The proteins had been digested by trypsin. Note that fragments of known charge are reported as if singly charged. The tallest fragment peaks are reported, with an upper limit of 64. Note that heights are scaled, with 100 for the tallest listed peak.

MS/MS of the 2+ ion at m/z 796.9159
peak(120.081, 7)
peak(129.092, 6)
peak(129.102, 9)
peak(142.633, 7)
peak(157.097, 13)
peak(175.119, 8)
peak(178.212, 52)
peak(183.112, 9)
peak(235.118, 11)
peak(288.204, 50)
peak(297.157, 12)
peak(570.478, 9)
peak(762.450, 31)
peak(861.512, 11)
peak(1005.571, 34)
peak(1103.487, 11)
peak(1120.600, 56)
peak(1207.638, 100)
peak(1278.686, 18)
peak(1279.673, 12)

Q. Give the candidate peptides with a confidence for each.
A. VGASASDGSVFVLDLR 99%

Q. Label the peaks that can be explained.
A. imm F = 120.08, a2 = 129.10, b2 = 157.10, y1 = 175.12, y2 = 288.20, b4-18 = 297.16, y6 = 762.45, y7 = 861.51, y9 = 1005.57, y10 = 1120.60, y11 = 1207.64